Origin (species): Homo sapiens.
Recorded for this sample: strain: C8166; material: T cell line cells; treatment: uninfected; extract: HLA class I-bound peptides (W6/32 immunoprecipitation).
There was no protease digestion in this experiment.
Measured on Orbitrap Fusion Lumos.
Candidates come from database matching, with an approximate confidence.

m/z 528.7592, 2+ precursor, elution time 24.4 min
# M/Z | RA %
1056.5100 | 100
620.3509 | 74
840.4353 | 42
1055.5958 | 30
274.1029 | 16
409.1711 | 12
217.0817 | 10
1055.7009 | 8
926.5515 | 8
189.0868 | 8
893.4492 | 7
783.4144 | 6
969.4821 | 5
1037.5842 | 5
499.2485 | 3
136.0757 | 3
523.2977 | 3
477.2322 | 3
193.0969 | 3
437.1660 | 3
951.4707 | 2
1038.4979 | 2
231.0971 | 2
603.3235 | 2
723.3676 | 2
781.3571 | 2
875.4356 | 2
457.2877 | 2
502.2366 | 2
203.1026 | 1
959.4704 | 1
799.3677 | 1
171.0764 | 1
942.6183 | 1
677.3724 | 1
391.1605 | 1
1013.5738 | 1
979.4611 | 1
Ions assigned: 523.30: y4 | 620.35: y5 | 783.41: y6 | 840.44: y7 | 969.48: y8 | 217.08: b2 | 274.10: b3 | 437.17: b4 | 875.44: b8 | 603.32: y5-17 | 951.47: y8-18 | 189.09: a2 | 409.17: a4 | 1056.51: precursor | 136.08: immonium Y
First choice: SEGYPGKRY
Estimated confidence: 99%
Other possibilities: none
Modifications: none | Elemental formula: C47H69N13O15 | Calculated monoisotopic mass: 1055.5036 Da | Explained intensity: 76% | From protein: Serine hydroxymethyltransferase, mitochondrial (SHMT2, P34897) | Taxon: Homo sapiens | Residues the ladder does not order: G6-R8